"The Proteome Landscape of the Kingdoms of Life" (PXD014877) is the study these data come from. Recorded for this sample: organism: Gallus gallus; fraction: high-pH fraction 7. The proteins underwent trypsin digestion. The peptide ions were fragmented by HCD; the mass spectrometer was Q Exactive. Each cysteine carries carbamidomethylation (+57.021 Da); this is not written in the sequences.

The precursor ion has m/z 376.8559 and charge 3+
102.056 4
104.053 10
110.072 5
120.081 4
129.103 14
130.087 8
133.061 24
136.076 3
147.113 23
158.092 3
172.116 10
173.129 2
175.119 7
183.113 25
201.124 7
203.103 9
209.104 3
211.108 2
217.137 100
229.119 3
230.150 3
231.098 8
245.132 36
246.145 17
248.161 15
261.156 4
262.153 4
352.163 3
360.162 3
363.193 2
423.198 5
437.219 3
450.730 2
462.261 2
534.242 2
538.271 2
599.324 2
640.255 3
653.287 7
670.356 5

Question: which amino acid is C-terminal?
It is lysine (K).

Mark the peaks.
[(147.113, "y1"), (248.161, "y2"), (363.193, "y3"), (462.261, "y4"), (599.324, "y5"), (670.356, "y6"), (450.730, "y8^2"), (229.119, "b2"), (129.103, "y1-H2O"), (130.087, "y1-NH3"), (230.150, "y2-H2O"), (211.108, "b2-H2O"), (102.056, "a1"), (201.124, "a2"), (352.163, "int HVD"), (437.219, "int EAHV"), (110.072, "immonium H")]

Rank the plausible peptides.
  EVTEAHVDTK - 0.99

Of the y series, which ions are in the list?
y1, y2, y3, y4, y5, y6 and y8.

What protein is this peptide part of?
DJ-1/PfpI domain-containing protein (RCJMB04_2m19, Q5ZM94, Gallus gallus), residues 215 to 224.

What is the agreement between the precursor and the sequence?
The theoretical m/z is 376.8559, which gives an error of 0.0 ppm.

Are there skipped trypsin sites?
No, none.